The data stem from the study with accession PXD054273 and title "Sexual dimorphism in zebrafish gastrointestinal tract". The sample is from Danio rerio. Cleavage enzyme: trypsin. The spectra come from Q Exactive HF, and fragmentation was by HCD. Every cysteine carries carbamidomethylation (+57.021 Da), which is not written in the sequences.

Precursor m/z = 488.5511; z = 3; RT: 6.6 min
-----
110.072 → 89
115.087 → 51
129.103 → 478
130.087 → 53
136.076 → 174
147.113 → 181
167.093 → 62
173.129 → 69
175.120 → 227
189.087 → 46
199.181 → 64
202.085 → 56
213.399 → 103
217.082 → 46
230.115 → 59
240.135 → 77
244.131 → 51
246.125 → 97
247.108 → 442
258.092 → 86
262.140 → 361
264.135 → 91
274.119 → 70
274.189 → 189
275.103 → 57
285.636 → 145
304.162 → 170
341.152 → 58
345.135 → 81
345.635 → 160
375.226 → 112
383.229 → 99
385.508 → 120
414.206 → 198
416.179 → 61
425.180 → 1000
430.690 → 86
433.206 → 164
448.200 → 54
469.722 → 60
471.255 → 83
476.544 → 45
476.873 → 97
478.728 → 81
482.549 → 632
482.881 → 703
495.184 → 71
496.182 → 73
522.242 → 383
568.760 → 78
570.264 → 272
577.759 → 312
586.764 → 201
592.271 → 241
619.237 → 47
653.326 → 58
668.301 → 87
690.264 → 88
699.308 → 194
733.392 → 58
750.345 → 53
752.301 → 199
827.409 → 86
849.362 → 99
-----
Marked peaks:
- Imm-H, 110.072
- Imm-Y, 136.076
- y1, 175.120
- int ES-28, 189.087
- int ES, 217.082
- a2, 264.135
- b2-18, 274.119
- b2-17, 275.103
- y4^2, 285.636
- y2, 304.162
- y5-18^2, 341.152
- y6^2, 414.206
- y3-17, 416.179
- y3, 433.206
- y7-18^2, 469.722
- y7^2, 478.728
- prec-18^3, 482.549
- prec-17^3, 482.881
- y8^2, 522.242
- y4, 570.264
- y9-18^2, 577.759
- y9^2, 586.764
- b5-18, 619.237
- y10^2, 668.301
- y5, 699.308
- y6, 827.409
Candidate sequences:
1. QYESEKEHEER | high, 99%
Modified residues: none | Elemental formula: C60H90N18O25 | Monoisotopic mass: 1462.6325 Da | Precursor error: -0.7 ppm | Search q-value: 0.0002 | Neutral mass: 1462.631 Da | Residues the ladder does not order: none